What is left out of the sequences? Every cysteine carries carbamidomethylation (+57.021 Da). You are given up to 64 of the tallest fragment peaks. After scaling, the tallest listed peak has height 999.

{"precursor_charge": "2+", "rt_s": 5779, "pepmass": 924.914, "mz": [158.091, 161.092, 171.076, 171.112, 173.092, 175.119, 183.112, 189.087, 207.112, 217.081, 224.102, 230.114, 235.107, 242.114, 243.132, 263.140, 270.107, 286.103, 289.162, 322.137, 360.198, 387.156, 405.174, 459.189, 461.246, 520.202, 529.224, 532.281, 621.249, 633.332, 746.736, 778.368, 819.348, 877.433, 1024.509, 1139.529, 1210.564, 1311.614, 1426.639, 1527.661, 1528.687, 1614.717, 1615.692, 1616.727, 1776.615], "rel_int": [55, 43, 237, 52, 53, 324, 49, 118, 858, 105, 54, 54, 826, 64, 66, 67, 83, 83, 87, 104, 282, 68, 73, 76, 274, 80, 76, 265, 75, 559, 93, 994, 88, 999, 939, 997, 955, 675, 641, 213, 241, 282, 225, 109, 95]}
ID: YASTDTADFVETATSNR (0.99)
Modified residues: none | Molecular formula: C77H117N21O32 | Bond coverage: 11 of 16 | Precursor neutral mass: 1847.813 Da | Specificity: one end was not made by the enzyme | Order not fixed by the main ion series: Y1-A2, E11-S15
Identified fragments: 158.091 y1-NH3; 161.092 internal ST-CO; 171.076 internal ST-H2O; 173.092 internal TA; 175.119 y1; 189.087 internal ST; 207.112 a2; 217.081 internal TD; 235.107 b2; 289.162 y2; 322.137 b3; 405.174 b4-H2O; 520.202 b5-H2O; 621.249 b6-H2O; 778.368 y7; 877.433 y8; 1024.509 y9; 1139.529 y10; 1210.564 y11; 1311.614 y12; 1426.639 y13; 1614.717 y15

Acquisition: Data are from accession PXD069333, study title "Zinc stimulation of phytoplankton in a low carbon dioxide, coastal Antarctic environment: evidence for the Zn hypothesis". Protein cleavage by trypsin. Analysis was carried out on Orbitrap Fusion.